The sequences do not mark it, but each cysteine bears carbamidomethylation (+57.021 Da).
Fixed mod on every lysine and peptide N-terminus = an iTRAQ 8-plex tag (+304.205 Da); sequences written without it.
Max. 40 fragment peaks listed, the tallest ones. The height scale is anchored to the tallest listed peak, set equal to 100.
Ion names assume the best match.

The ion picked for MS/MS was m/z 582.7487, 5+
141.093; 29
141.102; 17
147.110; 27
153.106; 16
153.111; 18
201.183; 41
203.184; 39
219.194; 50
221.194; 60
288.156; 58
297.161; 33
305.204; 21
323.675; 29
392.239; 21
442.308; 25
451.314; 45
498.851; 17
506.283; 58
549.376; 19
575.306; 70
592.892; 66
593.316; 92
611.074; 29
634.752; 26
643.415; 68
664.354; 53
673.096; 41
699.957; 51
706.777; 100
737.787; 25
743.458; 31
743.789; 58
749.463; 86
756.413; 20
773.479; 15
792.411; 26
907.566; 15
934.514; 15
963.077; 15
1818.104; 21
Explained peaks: {"392.24": "b1", "442.31": "y2²⁺", "451.31": "y1", "498.85": "y3²⁺", "506.28": "b2", "549.38": "y4²⁺", "575.31": "b3-H2O", "592.89": "y5²⁺", "593.32": "b3", "611.07": "y8³⁺", "634.75": "y9³⁺", "643.42": "y6²⁺", "664.35": "b4", "673.10": "y10³⁺", "699.96": "y7²⁺", "706.78": "y11³⁺", "749.46": "y12³⁺", "756.41": "b9²⁺", "792.41": "b5"}
Top candidate: SNSAQTDAKLTSTLKK
Assignment confidence: 99%
Modifications: only the fixed ones | Neutral mass: 2908.707 Da | Residues the ladder does not order: none

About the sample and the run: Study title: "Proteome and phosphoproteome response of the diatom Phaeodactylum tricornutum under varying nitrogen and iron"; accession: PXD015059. The sample was taken from Phaeodactylum tricornutum. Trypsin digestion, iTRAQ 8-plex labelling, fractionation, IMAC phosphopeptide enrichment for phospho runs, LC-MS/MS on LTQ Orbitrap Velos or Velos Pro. MS/MS acquired on LTQ Orbitrap Velos.